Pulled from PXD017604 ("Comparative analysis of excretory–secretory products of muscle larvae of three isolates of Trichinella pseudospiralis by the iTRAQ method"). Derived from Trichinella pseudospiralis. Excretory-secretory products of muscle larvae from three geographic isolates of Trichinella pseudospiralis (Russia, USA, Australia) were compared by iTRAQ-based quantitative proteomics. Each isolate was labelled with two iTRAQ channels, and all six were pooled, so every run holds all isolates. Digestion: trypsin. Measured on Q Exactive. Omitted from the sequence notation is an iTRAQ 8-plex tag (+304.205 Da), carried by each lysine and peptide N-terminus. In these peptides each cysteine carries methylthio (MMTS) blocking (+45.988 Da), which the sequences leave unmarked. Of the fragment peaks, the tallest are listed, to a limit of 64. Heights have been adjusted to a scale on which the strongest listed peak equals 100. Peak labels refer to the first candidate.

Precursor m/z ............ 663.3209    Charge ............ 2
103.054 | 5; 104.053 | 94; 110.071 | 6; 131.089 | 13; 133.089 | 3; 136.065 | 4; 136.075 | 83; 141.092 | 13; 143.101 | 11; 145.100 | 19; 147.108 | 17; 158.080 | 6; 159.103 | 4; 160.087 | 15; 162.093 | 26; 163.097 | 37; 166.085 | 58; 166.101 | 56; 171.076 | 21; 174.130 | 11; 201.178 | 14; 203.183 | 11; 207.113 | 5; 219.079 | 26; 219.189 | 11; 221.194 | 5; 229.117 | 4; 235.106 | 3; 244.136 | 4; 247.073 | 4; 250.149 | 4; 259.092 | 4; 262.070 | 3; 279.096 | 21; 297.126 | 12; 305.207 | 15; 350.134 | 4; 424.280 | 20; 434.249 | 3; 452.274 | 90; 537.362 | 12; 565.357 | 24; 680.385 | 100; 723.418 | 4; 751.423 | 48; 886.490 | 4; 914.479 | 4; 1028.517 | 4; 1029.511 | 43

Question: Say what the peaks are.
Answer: y1 at 166.085, y2 at 297.126, b1 at 452.274, b2 at 565.357, b3 at 680.385, b4 at 751.423, b5 at 914.479, b6 at 1029.511, a1 at 424.280, a2 at 537.362, a5 at 886.490, internal AY-CO at 207.113, internal DM-CO at 219.079, internal LD at 229.117, internal AY at 235.106, internal DM at 247.073, internal YD at 279.096, internal DAY at 350.134, imm(M) at 104.053, imm(Y) at 136.075, whole tag at 305.207

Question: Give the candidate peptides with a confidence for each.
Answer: FLDAYDMF - high, 99%

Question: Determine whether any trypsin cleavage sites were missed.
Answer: No missed sites.

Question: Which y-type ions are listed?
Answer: y1 and y2.